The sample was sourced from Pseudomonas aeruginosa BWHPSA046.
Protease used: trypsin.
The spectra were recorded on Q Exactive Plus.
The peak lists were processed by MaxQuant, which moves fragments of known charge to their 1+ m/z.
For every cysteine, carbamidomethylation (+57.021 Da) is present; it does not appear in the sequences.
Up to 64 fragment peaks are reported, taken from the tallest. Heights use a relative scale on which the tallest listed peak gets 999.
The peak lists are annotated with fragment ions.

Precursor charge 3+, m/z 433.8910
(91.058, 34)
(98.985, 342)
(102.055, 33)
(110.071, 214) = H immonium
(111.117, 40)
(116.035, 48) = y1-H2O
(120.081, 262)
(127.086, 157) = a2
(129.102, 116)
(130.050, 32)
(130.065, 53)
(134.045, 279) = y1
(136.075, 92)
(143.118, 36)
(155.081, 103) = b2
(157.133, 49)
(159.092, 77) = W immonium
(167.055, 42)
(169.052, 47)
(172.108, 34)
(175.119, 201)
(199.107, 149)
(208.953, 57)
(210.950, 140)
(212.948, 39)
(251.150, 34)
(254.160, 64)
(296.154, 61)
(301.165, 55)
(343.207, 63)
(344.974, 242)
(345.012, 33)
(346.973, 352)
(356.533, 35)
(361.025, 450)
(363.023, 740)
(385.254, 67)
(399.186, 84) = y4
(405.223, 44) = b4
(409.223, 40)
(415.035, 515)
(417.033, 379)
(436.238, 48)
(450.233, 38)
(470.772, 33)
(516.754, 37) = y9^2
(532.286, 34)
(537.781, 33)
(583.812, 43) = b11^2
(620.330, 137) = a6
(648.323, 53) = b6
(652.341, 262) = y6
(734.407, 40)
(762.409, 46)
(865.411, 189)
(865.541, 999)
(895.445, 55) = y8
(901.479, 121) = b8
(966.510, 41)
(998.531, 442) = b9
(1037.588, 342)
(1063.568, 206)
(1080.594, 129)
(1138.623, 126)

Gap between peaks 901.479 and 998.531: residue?
Spacing 97.052 -> proline (P), residue mass 97.053.

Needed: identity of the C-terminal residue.
It is aspartate (D).

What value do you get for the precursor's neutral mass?
A neutral mass of 1298.651 Da follows from (m/z − 1.00728) × 3.

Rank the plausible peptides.
GPIHGWPRPPAD
Reliability: 0.99
Other candidates: nothing close

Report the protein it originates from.
Amidase (aam_2, A0A0F6RUT0), residues 453 to 464; the same sequence is also encoded elsewhere (other genes: 8).

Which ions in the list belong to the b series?
b2, b4, b6, b8, b9 and b11.

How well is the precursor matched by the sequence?
theoretical_mz=433.8913; error=-0.6 ppm.